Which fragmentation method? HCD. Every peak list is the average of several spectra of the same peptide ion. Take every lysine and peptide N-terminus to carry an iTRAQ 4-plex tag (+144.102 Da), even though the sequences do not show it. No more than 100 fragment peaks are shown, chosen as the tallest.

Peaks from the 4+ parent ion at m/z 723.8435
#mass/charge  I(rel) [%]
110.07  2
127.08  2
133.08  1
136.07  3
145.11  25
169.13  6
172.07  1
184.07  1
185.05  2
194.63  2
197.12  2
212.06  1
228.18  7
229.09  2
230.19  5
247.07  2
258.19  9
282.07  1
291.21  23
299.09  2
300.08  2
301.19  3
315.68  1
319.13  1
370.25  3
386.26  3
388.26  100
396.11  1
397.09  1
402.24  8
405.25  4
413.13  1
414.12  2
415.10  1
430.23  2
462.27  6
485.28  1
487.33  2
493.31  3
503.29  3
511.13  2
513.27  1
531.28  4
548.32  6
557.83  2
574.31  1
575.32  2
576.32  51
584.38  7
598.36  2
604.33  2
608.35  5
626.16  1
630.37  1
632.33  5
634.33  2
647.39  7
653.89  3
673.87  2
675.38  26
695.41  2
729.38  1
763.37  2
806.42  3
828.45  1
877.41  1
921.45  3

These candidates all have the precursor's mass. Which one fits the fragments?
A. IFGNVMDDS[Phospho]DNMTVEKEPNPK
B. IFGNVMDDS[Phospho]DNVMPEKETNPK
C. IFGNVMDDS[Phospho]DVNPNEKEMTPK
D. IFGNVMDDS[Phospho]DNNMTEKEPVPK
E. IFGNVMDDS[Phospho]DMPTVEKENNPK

D, sequence IFGNVMDDS[Phospho]DNNMTEKEPVPK. Matched fragment ions of the b and y series: 10 for A, 10 for B, 10 for C, 16 for D and 11 for E.

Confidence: 95%
Annotation: 145.11 (tag ion) | 169.13 (internal-PV-CO) | 172.07 (internal-GN) | 194.63 (y2(2+)) | 197.12 (internal-PV) | 229.09 (internal-NN) | 230.19 (a1) | 247.07 (internal-MD) | 258.19 (b1) | 291.21 (y1) | 319.13 (internal-FGN) | 370.25 (y2-H2O) | 388.26 (y2) | 402.24 (internal-EK) | 405.25 (b2) | 462.27 (b3) | 485.28 (internal-TEK-H2O) | 487.33 (y3) | 493.31 (y6(2+)) | 503.29 (internal-TEK) | 513.27 (internal-EKE-H2O) | 531.28 (internal-EKE) | 548.32 (a4) | 557.83 (y7(2+)) | 576.32 (b4) | 584.38 (y4) | 598.36 (internal-KEPV) | 608.35 (y8(2+)) | 632.33 (internal-TEKE) | 634.33 (internal-MTEK) | 647.39 (a5) | 673.87 (y9(2+)) | 675.38 (b5) | 695.41 (y5-H2O) | 806.42 (b6) | 921.45 (b7)